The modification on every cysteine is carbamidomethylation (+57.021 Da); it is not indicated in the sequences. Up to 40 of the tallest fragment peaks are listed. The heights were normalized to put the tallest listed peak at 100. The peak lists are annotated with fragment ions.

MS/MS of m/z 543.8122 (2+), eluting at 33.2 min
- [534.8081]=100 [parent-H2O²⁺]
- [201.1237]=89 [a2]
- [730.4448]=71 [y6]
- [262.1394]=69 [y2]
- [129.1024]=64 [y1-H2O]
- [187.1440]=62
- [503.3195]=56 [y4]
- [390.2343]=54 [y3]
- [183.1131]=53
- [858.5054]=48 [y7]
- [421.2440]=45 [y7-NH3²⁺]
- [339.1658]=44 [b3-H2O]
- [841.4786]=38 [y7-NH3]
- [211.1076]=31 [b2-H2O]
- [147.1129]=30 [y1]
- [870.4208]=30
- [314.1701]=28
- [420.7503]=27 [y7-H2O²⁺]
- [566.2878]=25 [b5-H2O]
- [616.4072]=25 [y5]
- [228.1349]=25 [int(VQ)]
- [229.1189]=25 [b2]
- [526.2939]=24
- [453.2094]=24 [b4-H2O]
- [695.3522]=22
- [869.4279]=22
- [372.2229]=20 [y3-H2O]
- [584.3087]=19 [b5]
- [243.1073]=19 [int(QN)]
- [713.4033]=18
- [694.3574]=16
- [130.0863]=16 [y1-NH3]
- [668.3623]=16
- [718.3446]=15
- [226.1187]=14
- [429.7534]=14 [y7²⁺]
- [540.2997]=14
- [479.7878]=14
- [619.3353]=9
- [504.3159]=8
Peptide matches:
- EVQNLIKDK [99%]
Precursor error: +1.6 ppm; Intensity explained: 73%; Cleavages seen: 7 of 8; Protein: Dihydropyrimidinase-related protein 3 (DPYSL3, Q14195); Residues: 151-159; Organism: Homo sapiens; Order not shown by the fragments: E1-V2

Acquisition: The biological material was derived from Homo sapiens. Fragmentation used: HCD.